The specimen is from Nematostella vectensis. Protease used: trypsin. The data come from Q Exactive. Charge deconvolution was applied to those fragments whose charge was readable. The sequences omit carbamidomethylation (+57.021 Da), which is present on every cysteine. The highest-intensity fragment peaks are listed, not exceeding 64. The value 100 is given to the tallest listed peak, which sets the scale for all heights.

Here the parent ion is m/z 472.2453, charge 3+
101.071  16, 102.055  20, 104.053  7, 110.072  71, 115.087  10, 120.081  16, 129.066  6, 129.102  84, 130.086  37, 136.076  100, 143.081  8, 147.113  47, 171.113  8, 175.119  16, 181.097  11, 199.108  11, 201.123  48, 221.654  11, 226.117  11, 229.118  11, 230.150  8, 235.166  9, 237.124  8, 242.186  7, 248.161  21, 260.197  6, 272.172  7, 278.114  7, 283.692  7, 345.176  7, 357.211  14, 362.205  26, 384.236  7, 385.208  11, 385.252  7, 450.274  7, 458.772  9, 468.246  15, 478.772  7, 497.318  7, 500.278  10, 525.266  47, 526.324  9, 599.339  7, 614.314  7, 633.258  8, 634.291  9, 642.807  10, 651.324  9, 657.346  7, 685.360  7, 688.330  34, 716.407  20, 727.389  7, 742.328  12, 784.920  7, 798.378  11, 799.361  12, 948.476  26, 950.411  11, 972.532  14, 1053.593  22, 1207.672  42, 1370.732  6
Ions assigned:
147.113  y1 +K
248.161  y2 +T
362.205  y3 +N
525.266  y4 +Y
688.330  y5 +Y
651.324  y10 2+
242.186  b2 +LK
357.211  b3 +D
599.339  b5 +IE
129.102  y1-H2O
130.086  y1-NH3
230.150  y2-H2O
345.176  y3-NH3
798.378  y6-H2O
799.361  y6-NH3
642.807  y10-NH3 2+
101.071  imm. Q
102.055  imm. E
136.076  imm. Y
Putative peptide: LKDIEQYYNTK [99%]
Modified residues: none | Molecular formula: C64H99N15O21 | Monoisotopic mass: 1413.7140 Da | Error: +0.1 ppm | Share of listed intensity explained: 47% | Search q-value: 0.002 | Protein: RNA helicase (NEMVEDRAFT_v1g236625, A7RTJ5) | Protein positions: 390-400 | Species: Nematostella vectensis | Termini: one end was not made by the enzyme | Residues the ladder does not order: I4-E5